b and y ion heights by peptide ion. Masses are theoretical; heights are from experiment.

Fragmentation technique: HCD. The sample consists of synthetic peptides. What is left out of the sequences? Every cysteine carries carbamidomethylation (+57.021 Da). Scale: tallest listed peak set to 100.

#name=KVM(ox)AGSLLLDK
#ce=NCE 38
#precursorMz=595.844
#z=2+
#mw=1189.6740
m/z	intensity [%]	Annotation
1062.586	5	y10
1044.576	3	b10
963.518	10	y9
929.549	3	b9
816.483	44	y8
816.465	44	b8
745.445	18	y7
703.381	42	b7
688.424	6	y6
601.392	7	y5
590.297	19	b6
531.797	1	y10 2+
503.265	4	b5
488.308	30	y4
482.263	1	y9 2+
465.278	1	b9 2+
446.243	3	b4
375.224	48	y3
262.140	100	y2
252.136	1	b5 2+
228.171	9	b2
147.113	61	y1

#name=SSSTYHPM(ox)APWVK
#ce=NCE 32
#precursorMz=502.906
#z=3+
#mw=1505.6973
m/z	intensity [%]	Annotation
1245.609	2	y10
981.497	8	y8
978.399	2	b9
844.439	94	y7
747.386	6	y6
710.340	32	y12 2+
666.824	100	y11 2+
623.308	30	y10 2+
600.350	9	y5
572.784	17	y9 2+
529.313	21	y4
491.252	34	y8 2+
432.261	4	y3
422.723	27	y7 2+
265.160	1	y4 2+
246.181	22	y2
175.071	62	b2
147.113	45	y1

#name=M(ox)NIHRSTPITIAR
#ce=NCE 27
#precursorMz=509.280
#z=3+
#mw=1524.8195
m/z	intensity [%]	Annotation
858.504	6	y8
856.409	31	b7
689.899	26	y12 2+
670.425	100	y6
632.878	47	y11 2+
576.336	84	y10 2+
573.372	16	y5
533.777	11	b9 2+
512.229	8	b4
507.806	32	y9 2+
460.288	50	y4
428.708	65	b7 2+
378.185	10	b6 2+
375.170	22	b3
335.716	65	y6 2+
334.668	7	b5 2+
262.086	22	b2
246.156	5	y2
175.119	17	y1

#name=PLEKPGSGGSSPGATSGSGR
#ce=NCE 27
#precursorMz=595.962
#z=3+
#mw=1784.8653
m/z	intensity [%]	Annotation
997.495	31	b11
910.463	9	b10
876.417	3	y10
844.914	13	y19 2+
823.431	3	b9
789.385	50	y9
788.372	17	y18 2+
723.850	4	y17 2+
692.332	22	y8
662.331	4	b15 2+
659.803	8	y16 2+
635.311	7	y7
611.807	5	b14 2+
576.288	4	b13 2+
564.274	22	y6
547.777	3	b12 2+
499.251	23	b11 2+
468.282	3	b4
463.226	15	y5
455.735	6	b10 2+
438.712	14	y10 2+
395.196	100	y9 2+
376.194	7	y4
340.187	5	b3
282.640	2	y6 2+
211.144	7	b2

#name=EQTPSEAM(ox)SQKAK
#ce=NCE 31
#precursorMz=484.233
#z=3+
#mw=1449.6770
m/z	intensity [%]	Annotation
995.483	9	y9
908.451	3	y8
779.408	8	y7
708.371	4	y6
597.295	34	y11 2+
561.336	9	y5
546.771	100	y10 2+
498.245	24	y9 2+
454.729	3	y8 2+
390.208	8	y7 2+
346.245	4	y3
258.108	8	b2
218.150	12	y2
147.113	23	y1

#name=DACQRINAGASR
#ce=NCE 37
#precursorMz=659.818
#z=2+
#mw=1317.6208
m/z	intensity [%]	Annotation
1057.484	9	b10
986.447	5	b9
929.426	3	b8
858.389	3	b7
744.346	3	b6
688.374	29	y7
631.262	9	b5
602.304	100	y11 2+
575.290	24	y6
566.786	3	y10 2+
486.770	4	y9 2+
475.161	3	b4
461.247	11	y5
429.698	3	b7 2+
390.210	16	y4
347.102	10	b3
262.151	3	y2
187.071	18	b2
175.119	36	y1

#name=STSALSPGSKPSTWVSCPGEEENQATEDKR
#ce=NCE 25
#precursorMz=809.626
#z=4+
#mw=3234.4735
m/z	intensity [%]	Annotation
1502.672	5	y13
1387.685	3	b14
1345.112	2	y24 2+
1345.106	2	b26 2+
1294.582	2	b25 2+
1219.555	3	y10
1201.606	3	b13
1160.511	11	y20 2+
1016.472	21	y28 3+
987.461	8	y27 3+
963.782	26	y26 3+
961.470	3	y8
926.087	76	y25 3+
924.905	17	y16 2+
897.077	100	y24 3+
875.371	41	y15 2+
864.726	7	y23 3+
847.427	2	y7
831.855	16	y14 2+
774.010	3	y20 3+
751.840	57	y13 2+
719.368	5	y6
694.346	2	b14 2+
674.802	2	y11 2+
648.331	7	y5
554.906	3	y14 3+
547.283	12	y4
547.272	12	b6
545.760	3	y9 2+
501.562	4	y13 3+
460.240	16	b5
424.217	9	y7 2+
418.241	3	y3
347.156	16	b4
303.214	21	y2
276.119	4	b3
189.087	22	b2
175.119	5	y1